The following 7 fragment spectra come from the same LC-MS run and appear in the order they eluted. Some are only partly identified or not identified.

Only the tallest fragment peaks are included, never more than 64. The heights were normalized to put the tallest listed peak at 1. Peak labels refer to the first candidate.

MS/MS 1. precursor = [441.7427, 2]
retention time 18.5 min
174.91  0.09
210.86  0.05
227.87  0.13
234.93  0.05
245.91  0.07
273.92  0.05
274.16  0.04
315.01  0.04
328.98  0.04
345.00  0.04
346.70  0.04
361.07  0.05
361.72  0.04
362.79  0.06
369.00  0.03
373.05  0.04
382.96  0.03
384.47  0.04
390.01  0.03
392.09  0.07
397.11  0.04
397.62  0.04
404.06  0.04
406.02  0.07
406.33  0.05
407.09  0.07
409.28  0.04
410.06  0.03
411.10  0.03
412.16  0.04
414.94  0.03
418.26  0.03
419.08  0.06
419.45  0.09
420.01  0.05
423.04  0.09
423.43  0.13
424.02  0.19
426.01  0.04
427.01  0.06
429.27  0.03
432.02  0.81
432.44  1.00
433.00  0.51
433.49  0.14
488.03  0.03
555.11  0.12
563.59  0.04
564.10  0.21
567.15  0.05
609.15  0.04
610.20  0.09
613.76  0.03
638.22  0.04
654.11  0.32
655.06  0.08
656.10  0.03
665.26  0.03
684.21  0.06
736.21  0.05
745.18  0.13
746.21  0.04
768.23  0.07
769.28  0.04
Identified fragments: none
Best match: no confident match

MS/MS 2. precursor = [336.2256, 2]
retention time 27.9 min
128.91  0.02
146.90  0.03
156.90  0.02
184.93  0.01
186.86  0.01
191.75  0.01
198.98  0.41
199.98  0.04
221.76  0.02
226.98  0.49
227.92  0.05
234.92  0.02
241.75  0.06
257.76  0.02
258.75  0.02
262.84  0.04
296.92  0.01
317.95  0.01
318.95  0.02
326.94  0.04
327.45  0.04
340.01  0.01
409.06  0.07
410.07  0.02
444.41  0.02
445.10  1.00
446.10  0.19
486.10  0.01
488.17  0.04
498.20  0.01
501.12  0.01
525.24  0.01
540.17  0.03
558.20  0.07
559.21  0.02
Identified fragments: none
Best match: no confident match

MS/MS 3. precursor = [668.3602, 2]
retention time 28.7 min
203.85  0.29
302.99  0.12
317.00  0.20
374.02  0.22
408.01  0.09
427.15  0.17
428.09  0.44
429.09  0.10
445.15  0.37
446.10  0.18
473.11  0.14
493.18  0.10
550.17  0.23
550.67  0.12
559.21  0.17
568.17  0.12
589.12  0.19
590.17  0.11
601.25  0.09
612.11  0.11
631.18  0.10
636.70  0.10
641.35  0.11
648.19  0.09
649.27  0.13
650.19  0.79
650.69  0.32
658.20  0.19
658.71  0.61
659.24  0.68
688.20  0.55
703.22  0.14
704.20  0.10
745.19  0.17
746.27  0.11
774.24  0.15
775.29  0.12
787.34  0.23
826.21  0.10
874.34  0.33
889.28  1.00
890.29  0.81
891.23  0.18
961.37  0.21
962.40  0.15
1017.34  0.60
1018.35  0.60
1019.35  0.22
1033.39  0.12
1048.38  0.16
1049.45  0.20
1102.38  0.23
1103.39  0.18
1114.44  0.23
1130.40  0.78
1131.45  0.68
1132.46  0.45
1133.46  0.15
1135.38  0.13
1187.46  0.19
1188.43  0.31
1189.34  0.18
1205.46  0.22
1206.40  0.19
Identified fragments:
| m/z | ion |
|---|---|
| 203.85 | y2+ |
| 302.99 | y3+ |
| 374.02 | y4+ |
| 473.11 | y5+ |
| 568.17 | y12++ |
| 601.25 | y6+ |
| 648.19 | b7+ |
| 659.24 | parent-H2O++ |
| 688.20 | y7+ |
| 787.34 | y8+ |
| 874.34 | y9+ |
| 961.37 | y10+ |
| 1033.39 | b11+ |
| 1048.38 | y11+ |
| 1114.44 | b12-H2O+ |
| 1135.38 | y12+ |
| 1205.46 | y13-NH3+ |
| 1206.40 | y13-NH3+ isotope |
Best match: LSSSSSVSQVAVGK
Confidence in the match: confident, 99%
Precursor mass error: +1.3 ppm; Bond coverage: 11 of 13; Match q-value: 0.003; Order taken from the database: L1-S2, G13-K14

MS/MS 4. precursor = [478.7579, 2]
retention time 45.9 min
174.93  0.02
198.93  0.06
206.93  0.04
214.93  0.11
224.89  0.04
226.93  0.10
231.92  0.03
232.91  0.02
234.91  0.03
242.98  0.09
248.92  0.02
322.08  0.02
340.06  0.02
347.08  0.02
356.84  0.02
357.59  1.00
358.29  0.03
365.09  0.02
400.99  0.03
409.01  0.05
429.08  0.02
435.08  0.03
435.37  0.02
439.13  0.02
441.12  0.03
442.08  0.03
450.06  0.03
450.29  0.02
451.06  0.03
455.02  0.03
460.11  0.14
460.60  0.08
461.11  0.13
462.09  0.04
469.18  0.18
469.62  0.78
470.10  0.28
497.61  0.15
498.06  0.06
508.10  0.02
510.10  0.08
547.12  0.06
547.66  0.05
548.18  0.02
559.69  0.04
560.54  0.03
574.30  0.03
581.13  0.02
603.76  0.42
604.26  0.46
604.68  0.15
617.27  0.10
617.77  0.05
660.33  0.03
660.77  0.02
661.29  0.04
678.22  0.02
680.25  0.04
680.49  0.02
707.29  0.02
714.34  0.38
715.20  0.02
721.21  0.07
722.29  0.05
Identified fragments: none
Best match: no confident match

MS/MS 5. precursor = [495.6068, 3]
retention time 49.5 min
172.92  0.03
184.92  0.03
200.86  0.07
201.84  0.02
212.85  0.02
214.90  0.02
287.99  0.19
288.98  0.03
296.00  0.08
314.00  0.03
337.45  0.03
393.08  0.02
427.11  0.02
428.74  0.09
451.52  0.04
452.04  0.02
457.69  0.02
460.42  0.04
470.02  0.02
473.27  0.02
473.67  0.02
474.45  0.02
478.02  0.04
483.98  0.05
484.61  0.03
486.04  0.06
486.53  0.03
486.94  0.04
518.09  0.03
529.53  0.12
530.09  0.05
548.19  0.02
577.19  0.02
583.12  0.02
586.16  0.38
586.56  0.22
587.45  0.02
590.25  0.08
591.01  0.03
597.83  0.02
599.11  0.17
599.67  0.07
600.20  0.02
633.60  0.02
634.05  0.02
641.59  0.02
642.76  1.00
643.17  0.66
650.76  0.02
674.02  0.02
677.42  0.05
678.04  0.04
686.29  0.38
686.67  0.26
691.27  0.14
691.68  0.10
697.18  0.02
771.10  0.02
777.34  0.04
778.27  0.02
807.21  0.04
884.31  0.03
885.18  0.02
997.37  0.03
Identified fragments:
| m/z | ion |
|---|---|
| 287.99 | y2+ |
| 529.53 | y9++ |
| 586.16 | y10++ |
| 590.25 | b11-H2O++ |
| 599.11 | b11++ |
| 642.76 | y11++ |
| 686.29 | y12++ |
Best match: LSLLRPESADDIR
Confidence in the match: fairly confident, 95%
Precursor mass error: -0.6 ppm; Bond coverage: 5 of 12; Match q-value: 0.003; Source protein: Deoxyguanosinetriphosphate triphosphohydrolase-like protein (HLI17_10930, A0A7Y2R3U5); Order taken from the database: R5-D11, I12-R13

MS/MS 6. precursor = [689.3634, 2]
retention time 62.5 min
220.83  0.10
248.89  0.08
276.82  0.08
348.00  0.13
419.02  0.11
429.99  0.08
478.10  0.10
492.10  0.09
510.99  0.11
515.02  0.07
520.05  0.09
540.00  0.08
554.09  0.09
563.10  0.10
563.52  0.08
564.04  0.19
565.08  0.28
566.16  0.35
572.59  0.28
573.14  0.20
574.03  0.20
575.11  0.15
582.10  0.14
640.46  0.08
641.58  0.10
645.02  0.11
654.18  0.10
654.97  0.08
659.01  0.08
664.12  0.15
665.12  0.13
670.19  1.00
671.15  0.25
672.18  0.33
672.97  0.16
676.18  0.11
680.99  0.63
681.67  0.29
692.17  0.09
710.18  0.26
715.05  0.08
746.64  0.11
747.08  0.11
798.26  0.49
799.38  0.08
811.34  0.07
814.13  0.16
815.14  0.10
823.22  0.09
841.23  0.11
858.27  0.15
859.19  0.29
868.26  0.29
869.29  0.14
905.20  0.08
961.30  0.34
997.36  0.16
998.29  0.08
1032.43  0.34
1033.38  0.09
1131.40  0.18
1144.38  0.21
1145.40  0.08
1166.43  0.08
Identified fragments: none
Best match: no confident match

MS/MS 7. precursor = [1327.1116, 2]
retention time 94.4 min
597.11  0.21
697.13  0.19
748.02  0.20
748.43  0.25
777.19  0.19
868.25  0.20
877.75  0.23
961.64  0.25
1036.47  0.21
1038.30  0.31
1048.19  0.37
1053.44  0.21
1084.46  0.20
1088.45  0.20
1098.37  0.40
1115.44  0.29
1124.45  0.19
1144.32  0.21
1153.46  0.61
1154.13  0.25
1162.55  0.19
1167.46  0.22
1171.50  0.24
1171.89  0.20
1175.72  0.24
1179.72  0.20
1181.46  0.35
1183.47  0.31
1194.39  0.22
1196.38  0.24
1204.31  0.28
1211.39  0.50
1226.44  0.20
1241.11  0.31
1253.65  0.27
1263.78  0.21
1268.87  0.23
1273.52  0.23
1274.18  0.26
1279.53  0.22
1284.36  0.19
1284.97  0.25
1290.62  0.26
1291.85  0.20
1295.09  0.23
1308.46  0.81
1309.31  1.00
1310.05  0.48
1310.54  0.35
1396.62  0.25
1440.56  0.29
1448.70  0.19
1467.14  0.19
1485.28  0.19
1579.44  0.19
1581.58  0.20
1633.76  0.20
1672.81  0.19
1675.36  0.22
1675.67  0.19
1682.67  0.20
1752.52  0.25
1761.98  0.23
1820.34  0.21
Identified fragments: none
Best match: no reliable match

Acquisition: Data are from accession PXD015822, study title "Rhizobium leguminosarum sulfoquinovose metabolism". The material is from Rhizobium cf. leguminosarum. Conditions of this sample: material: whole cell lysate; treatment: sulfoquinovose. Digestion enzyme: trypsin. MS instrument: LTQ Orbitrap Elite | fragmentation: CID. Fragments were measured at unit resolution, so match them within 0.5 m/z.